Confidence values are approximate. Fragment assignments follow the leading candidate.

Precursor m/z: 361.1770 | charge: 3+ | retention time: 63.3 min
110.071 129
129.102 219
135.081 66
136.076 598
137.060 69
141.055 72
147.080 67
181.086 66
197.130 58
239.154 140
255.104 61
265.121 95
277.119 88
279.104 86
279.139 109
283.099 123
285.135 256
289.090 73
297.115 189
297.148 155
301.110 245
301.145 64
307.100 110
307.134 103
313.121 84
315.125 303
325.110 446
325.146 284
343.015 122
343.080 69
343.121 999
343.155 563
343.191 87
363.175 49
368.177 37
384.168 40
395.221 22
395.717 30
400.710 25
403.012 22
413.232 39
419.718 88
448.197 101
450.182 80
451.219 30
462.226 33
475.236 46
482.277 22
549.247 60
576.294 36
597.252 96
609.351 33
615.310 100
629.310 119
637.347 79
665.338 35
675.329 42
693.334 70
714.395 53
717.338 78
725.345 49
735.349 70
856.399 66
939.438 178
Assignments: 313.121 y2 +YM, 450.182 y3 +H, 597.252 y4 +F, 725.345 y5 +K, 363.175 y5 2+, 419.718 y6 2+ +L, 475.236 y7-H2O 2+, 615.310 b5-NH3, 110.071 immonium H, 136.076 immonium Y
Ranking:
1) NELKFHYM: 99%
PTMs: none | Elemental formula: C50H72N12O13S | Theoretical neutral mass: 1080.5063 Da | Precursor error: +2.7 ppm | Explained intensity: 16% | Bonds covered: 5 of 7 | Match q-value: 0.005 | From protein: Trafficking protein particle complex subunit 2-like protein (TRAPPC2L, Q9UL33) | Residues: 24-31 | Protein's organism: Homo sapiens | Observed mass: 1080.509 Da

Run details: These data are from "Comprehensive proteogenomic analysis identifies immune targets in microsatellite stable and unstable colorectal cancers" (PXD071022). Taxon: Homo sapiens. Sample details: material: primary tumor tissue (large intestine); clinical group: colorectal adenocarcinoma; extract: HLA class I peptides (W6/32 immunoprecipitation). Enzyme: none (no digestion step). Measured on Orbitrap Ascend.